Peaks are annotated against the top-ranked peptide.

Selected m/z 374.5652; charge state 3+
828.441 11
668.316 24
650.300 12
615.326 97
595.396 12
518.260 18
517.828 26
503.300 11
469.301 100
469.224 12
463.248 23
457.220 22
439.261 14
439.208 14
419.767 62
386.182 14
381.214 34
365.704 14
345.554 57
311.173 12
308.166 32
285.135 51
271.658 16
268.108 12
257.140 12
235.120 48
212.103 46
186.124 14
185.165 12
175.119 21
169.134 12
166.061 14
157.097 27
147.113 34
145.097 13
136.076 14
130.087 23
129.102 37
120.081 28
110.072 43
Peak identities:
175.119: y1
595.396: y5
419.767: y7^2+
469.301: y8^2+
517.828: y9^2+
345.554: y9^3+
157.097: a2
Peptide matches:
1) SPVSRPPLIR (confident)
PTMs: none
Molecular formula: C50H88N16O13
Calculated monoisotopic mass: 1120.6717 Da
Precursor mass error: +1.9 ppm
Explained intensity: 28%
Bonds covered: 5 of 9
Species: Mus musculus
Observed mass: 1120.674 Da

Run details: Sample: Mus musculus. Conditions of this sample: genotype: wild type; health: healthy. Peptides were generated by digestion with trypsin. Which instrument and fragmentation? Q Exactive HF-X and HCD.